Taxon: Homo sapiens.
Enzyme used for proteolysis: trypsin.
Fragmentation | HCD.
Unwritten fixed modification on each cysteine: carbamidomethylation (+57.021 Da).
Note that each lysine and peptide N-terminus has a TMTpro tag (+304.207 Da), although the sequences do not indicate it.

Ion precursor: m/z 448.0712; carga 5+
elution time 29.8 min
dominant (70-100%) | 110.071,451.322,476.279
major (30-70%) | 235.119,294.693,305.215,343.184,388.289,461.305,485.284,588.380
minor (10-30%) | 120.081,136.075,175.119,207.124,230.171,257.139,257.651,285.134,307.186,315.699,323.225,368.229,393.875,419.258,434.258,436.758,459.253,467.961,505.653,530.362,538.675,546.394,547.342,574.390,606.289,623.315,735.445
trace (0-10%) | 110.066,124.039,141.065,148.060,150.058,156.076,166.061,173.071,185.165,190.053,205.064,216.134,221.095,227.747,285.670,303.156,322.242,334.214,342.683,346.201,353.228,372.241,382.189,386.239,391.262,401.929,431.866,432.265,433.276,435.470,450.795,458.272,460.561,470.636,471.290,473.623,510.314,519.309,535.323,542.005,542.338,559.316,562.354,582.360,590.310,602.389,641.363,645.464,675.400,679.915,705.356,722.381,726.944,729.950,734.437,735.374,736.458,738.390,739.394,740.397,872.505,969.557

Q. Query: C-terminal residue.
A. K, lysine.

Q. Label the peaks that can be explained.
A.
* 451.322 = y1
* 588.380 = y2
* 294.693 = y2²⁺
* 735.445 = y3
* 368.229 = y3²⁺
* 872.505 = y4
* 436.758 = y4²⁺
* 969.557 = y5
* 485.284 = y5²⁺
* 467.961 = y6³⁺
* 505.653 = y7³⁺
* 538.675 = y8³⁺
* 419.258 = b1
* 476.279 = b2
* 623.315 = b3
* 722.381 = b4
* 458.272 = b2-H2O
* 459.253 = b2-NH3
* 559.316 = b3-CH4SO
* 606.289 = b3-NH3
* 705.356 = b4-NH3
* 391.262 = a1
* 205.064 = GM[+15.9949] internal
* 207.124 = PH-CO internal
* 235.119 = PH internal
* 257.139 = HF-CO internal
* 285.134 = HF internal
* 382.189 = PHF internal
* 530.362 = KP internal
* 546.394 = LK internal
* 645.464 = VLK internal
* 110.071 = imm(H)
* 120.081 = imm(F)
* 305.215 = whole tag

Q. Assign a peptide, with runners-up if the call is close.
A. {"NGM[+15.9949]VLKPHFHK": 0.99}

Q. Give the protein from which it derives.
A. Large ribosomal subunit protein eL13 (RPL13, P26373), residues 6 to 16.

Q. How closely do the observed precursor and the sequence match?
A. Using the theoretical m/z of 448.0699, one obtains an error of +2.9 ppm.